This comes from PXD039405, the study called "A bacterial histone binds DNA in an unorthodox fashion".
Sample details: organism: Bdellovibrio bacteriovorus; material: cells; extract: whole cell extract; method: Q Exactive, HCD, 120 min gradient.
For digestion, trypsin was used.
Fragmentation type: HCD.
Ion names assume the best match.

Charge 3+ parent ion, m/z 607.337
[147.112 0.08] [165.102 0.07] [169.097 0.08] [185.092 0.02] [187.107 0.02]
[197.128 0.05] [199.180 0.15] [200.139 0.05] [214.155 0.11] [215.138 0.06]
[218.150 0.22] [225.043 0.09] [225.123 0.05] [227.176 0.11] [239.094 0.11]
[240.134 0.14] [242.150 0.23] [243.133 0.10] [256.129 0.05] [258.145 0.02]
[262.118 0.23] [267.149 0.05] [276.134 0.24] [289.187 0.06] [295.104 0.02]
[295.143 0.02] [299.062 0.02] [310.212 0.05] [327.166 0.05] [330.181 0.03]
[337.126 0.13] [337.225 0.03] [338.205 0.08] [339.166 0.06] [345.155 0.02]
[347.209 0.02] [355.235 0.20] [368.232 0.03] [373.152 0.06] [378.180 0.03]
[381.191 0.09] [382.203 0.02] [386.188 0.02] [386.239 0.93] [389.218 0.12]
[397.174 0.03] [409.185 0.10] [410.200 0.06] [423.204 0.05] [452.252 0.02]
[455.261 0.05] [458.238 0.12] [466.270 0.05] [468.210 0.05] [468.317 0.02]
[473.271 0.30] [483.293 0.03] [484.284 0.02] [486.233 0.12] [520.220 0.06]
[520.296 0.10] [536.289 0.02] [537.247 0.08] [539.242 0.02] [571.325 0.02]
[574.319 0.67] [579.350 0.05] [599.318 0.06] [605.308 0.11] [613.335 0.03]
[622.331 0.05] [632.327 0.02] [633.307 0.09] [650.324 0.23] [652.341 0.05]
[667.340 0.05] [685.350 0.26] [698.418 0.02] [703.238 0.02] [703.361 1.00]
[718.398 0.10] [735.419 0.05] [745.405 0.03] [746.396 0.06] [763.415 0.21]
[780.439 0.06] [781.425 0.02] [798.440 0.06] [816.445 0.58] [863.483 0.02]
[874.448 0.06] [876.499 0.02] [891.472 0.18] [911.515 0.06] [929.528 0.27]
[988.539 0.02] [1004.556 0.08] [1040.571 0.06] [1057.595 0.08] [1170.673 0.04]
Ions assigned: 147.112: y1 +K, 218.150: y2 +A, 289.187: y3 +A, 386.239: y4 +P, 473.271: y5 +S, 574.319: y6 +T, 703.361: y7 +E, 816.445: y8 +L, 929.528: y9 +L, 1057.595: y10 +Q, 1170.673: y11 +L, 262.118: b3 +GGF, 409.185: b4 +F, 537.247: b5 +Q, 650.324: b6 +L, 763.415: b7 +L, 891.472: b8 +Q, 1004.556: b9 +L, 200.139: y2-H2O, 368.232: y4-H2O, 455.261: y5-H2O, 685.350: y7-H2O, 798.440: y8-H2O, 911.515: y9-H2O, 1040.571: y10-NH3, 520.296: y10-H2O 2+, 520.220: b5-NH3, 633.307: b6-NH3, 745.405: b7-H2O, 874.448: b8-NH3, 381.191: a4, 622.331: a6, 735.419: a7, 169.097: internal PA, 185.092: internal SP, 199.180: internal LL-CO, 214.155: internal QL-CO, 215.138: internal LE-CO, 225.123: internal LE-H2O, 227.176: internal LL, 240.134: internal PAA, 242.150: internal QL, 243.133: internal LE, 256.129: internal SPA, 267.149: internal FF-CO, 276.134: internal FQ, 295.143: internal FF, 327.166: internal SPAA, 355.235: internal QLL, 389.218: internal FQL, 423.204: internal FFQ, 468.317: internal LLQL, 483.293: internal QLLQ, 536.289: internal FFQL
Shortlist:
#1 GGFFQLLQLLETSPAAK: 99%
Modified residues: none | Theoretical neutral mass: 1818.9880 Da | Bond coverage: 14 of 16 | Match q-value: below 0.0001 | From protein: Flagellar motor switch protein FliG C-terminal domain-containing protein (B9G79_14110, A0A1Z3NB04) | Measured neutral mass: 1818.989 Da